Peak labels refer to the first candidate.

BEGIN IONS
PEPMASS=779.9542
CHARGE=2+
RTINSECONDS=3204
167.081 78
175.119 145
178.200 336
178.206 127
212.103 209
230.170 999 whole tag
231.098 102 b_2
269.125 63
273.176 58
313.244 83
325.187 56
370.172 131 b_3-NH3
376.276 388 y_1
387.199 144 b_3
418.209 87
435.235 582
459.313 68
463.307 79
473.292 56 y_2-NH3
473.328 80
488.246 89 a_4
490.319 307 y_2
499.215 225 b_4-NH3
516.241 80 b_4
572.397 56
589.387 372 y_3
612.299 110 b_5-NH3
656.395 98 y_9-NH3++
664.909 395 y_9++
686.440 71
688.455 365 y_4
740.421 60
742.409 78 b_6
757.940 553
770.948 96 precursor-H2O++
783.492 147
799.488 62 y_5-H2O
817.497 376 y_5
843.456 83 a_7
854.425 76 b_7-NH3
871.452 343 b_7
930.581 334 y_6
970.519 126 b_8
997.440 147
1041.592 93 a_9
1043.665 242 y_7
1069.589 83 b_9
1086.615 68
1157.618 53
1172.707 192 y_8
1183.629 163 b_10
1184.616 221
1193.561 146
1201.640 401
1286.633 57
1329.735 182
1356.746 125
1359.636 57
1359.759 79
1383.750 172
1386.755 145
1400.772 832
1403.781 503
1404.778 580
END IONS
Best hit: TERELLEVVNK[TMT6plex]
Posterior probability: 0.99
Modifications: a TMT 6/10/11-plex tag on K11
Formula: C65[13C]4H120N17[15N]O22
Monoisotopic mass: 1557.8929 Da
Precursor mass error: +0.6 ppm
Intensity explained: 48%
Taxon: Mus musculus
Neutral mass: 1557.894 Da
Order not shown by the fragments: T1-E2

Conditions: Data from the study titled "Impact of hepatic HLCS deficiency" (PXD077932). Material from Mus musculus was analysed. Conditions of this sample: run type: fraction series; material: liver; genotype: Hlcs floxed; time: 24 h fasted; tmt mix: eGFP-injected control and iCre-injected Hlcs liver knockout; fraction: 20. The protease used was trypsin. Acquired on Orbitrap Fusion Lumos with HCD.